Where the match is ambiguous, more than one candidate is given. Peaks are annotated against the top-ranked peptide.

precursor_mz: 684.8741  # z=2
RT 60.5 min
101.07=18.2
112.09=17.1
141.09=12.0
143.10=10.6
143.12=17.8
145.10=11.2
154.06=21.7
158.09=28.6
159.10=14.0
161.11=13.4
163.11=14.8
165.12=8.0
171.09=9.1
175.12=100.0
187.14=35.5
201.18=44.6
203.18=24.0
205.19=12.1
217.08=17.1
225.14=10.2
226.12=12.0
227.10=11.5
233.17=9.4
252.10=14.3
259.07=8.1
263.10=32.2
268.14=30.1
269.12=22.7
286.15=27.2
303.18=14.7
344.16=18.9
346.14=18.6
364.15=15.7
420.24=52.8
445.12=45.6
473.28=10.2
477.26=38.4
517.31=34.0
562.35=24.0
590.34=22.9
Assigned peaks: 175.12 y1; 303.18 y2; 517.31 y4; 420.24 b1; 477.26 b2; 590.34 b3; 158.09 y1-NH3; 286.15 y2-NH3; 562.35 a3; 346.14 int FDT-H2O; 364.15 int FDT; 101.07 imm. Q; 112.09 imm. R-NH3
Putative peptide: (itraq8)-DGLFDTIQR
Assignment confidence: almost certain
Bond coverage: 6 of 8 | From protein: ubiquitinyl hydrolase 1 (Usp9x, A0A0G2K2C7) | Position in protein: 2372-2380 | Neutral mass: 1367.734 Da | Residues the ladder does not order: F4-D5, T6-I7

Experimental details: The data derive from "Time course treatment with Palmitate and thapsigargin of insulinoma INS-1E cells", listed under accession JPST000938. The sample is from Rattus rattus. The sample: material: INS-1E insulinoma cells; strain: INS-1E. For digestion, trypsin was used. The fragmentation method was HCD, and the measurements were made on LTQ Orbitrap Velos.